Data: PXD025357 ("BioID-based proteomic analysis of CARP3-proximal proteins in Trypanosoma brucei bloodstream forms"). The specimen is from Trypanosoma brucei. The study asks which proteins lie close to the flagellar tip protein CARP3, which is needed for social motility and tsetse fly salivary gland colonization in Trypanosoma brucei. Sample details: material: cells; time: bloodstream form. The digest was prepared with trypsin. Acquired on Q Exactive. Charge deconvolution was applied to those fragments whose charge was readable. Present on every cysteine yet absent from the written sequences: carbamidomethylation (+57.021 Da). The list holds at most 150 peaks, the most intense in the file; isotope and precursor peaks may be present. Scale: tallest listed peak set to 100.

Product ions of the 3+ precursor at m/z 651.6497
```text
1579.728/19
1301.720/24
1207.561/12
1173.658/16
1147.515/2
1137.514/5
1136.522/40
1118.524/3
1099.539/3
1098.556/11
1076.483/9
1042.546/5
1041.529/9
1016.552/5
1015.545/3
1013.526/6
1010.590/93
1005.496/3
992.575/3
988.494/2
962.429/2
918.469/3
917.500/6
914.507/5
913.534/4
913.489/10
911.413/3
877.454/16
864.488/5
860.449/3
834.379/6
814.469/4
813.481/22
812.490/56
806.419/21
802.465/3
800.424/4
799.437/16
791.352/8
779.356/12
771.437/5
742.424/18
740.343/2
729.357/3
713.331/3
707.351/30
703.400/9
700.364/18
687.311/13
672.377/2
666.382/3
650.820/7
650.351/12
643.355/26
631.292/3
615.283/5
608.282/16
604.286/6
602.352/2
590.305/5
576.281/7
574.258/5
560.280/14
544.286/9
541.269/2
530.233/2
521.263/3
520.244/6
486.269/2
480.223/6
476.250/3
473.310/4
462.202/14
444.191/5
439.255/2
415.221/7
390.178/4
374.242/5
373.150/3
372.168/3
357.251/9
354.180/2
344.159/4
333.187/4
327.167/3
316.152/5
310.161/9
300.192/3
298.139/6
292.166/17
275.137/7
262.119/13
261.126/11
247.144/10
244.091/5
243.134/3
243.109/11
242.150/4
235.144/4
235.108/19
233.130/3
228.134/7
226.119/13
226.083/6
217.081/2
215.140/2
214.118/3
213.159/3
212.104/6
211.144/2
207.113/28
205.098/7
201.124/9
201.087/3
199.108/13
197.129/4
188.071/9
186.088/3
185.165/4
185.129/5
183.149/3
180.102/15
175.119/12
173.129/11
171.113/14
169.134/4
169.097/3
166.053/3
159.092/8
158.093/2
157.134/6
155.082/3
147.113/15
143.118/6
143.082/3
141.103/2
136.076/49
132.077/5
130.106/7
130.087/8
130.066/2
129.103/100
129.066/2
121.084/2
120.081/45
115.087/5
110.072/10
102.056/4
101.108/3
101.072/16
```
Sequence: LM(ox)SNPQFNQAVVQM(ox)ASR
Confidence: 99%
PTMs: oxidation on M2 and oxidation on M14
Chemical formula: C81H133N25O27S2
Precursor error: +1.5 ppm
Intensity explained: 22%
Species: Trypanosoma brucei
Precursor neutral mass: 1951.927 Da
Stretches of unproven order: L1-M2, S3-N4, P5-Q6, N8-Q9, A15-S16
Ions assigned:
immonium Q 101.07
immonium F 120.08
immonium F 13C 121.08
y(1)-NH3 158.09
y(1) 175.12
b(2)-CH4SO 197.13
a(2) 233.13
b(2) 261.13
y(3) 333.19
y(6)^2 354.18
b(4)-H2O 444.19
b(4) 462.20
y(4) 480.22
y(5)-CH4SO 544.29
y(10)^2 560.28
y(5) 608.28
y(6)-CH4SO 643.36
b(6) 687.31
y(6) 707.35
y(7)-CH4SO 742.42
y(7) 806.42
b(7) 834.38
y(8) 877.45
y(16)-H2O^2 911.41
y(9)-NH3 988.49
b(9) 1076.48
b(10) 1147.52